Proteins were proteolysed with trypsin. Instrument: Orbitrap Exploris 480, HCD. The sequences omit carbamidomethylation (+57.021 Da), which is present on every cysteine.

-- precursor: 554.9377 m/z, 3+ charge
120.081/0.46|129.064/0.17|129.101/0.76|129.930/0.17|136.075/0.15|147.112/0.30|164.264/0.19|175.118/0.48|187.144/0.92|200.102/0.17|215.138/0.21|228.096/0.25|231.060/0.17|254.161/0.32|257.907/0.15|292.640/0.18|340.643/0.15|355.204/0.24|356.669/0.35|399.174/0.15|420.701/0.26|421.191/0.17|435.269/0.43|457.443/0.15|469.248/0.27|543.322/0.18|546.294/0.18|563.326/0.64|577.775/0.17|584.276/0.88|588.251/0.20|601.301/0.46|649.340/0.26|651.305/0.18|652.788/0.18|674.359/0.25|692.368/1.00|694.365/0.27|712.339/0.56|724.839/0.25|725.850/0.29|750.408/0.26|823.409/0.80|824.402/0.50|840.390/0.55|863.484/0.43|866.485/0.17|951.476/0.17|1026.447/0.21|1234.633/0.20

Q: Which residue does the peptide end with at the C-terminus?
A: Arginine, i.e. R.

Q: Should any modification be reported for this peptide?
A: The answer is no.

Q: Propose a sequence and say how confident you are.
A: RPTNDQQMEQFIR (prob. 99%)

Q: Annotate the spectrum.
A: [(175.118, "y1+"), (435.269, "y3+"), (563.326, "y4+"), (692.368, "y5+"), (823.409, "y6+"), (951.476, "y7+"), (254.161, "b2+"), (355.204, "b3+"), (469.248, "b4+"), (584.276, "b5+"), (292.640, "b5++"), (712.339, "b6+"), (356.669, "b6++"), (840.390, "b7+"), (420.701, "b7++"), (546.294, "y4-NH3+"), (674.359, "y5-H2O+"), (120.081, "Imm-F")]

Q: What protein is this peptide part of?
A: Arf-GAP domain-containing protein (smap-1, O18181), residues 107 to 119.

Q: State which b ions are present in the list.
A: b2, b3, b4, b5, b6 and b7.

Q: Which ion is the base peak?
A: m/z 692.368: y5+, the last 5 residues (EQFIR), charge 1+.